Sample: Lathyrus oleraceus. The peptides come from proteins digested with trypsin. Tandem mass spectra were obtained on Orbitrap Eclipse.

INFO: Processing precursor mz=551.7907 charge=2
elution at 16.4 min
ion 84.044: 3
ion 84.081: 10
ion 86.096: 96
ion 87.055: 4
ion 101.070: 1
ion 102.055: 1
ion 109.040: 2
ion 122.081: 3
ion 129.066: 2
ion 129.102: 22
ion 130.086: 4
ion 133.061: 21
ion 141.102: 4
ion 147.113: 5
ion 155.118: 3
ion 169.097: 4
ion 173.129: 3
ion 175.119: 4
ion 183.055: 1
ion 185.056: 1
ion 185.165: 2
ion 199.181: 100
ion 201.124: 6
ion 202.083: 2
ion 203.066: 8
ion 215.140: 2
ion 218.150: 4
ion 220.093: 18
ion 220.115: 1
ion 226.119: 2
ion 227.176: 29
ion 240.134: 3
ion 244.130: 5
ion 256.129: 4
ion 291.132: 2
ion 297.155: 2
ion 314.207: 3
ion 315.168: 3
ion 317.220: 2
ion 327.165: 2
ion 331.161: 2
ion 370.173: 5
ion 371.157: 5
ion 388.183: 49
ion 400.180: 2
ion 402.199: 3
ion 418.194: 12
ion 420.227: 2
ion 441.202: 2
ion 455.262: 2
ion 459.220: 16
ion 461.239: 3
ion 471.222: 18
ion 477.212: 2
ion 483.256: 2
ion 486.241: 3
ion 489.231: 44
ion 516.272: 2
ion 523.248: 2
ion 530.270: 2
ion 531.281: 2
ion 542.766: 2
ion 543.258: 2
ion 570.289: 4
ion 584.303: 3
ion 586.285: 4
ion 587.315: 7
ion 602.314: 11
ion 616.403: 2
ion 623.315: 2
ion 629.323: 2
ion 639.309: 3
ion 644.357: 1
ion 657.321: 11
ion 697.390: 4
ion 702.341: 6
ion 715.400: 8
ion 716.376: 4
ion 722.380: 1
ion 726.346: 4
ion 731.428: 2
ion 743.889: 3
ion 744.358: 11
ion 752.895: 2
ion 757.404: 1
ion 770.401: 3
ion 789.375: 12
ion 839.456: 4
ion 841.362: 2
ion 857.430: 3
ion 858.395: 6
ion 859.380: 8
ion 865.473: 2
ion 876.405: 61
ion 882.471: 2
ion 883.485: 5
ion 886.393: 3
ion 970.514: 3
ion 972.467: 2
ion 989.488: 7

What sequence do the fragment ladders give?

The precursor, m/z 551.7907 with charge state 2+, has neutral mass 1101.567 Da.

y ladder, starting at 19.018 for water plus a proton, read from the C-terminus:
y1 133.061: +114.043 = N
y2 220.093: +87.032 = S
y3 291.132: +71.039 = A
y4 388.183: +97.051 = P
y5 459.220: +71.037 = A
y6 587.315: +128.095 = K
y7 702.341: +115.026 = D
y8 789.375: +87.034 = S
y9 876.405: +87.030 = S
y10 989.488: +113.083 = L/I
MH+ - last y ion: 113.09 = L/I

b ladder from the N-terminus, baseline proton = 1.007:
b2 227.176: +226.169 = possibly L/I + L/I
b3 314.207: +87.031 = S
b5 516.272: +202.065 = a gap (could be A + M, or D + S, in either order)
b6 644.357: +128.085 = K
b7 715.400: +71.043 = A
b9 883.485: +168.085 = a gap (could be A + P, in either order)
b10 970.514: +87.029 = S
(MH+ - H2O) less the final b ion: 114.05 = N

Spectrum assigned to ILSSDKAPASN (calc. 1101.567 Da). The ladders do not distinguish L from I.

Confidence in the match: near certain
Peak labels:
mz,ion
84.081,K-NH3 immonium
86.096,L/I immonium
87.055,N immonium
133.061,y1
141.102,int. AP-CO
169.097,int. AP
173.129,int. LS-CO
199.181,a2
201.124,int. LS
202.083,y2-H2O
203.066,y2-NH3
220.093,y2
227.176,b2
240.134,int. APA
244.130,int. DK
256.129,int. PAS
291.132,y3
314.207,b3
315.168,int. DKA
327.165,int. APAS
331.161,int. SDK
370.173,y4-H2O
371.157,y4-NH3
388.183,y4
402.199,int. SDKA
418.194,int. SSDK
459.220,y5
486.241,y10-H2O^2
516.272,b5
570.289,y6-NH3
587.315,y6
644.357,b6
697.390,b7-H2O
702.341,y7
715.400,b7
789.375,y8
858.395,y9-H2O
859.380,y9-NH3
865.473,b9-H2O
876.405,y9
883.485,b9
970.514,b10
972.467,y10-NH3
989.488,y10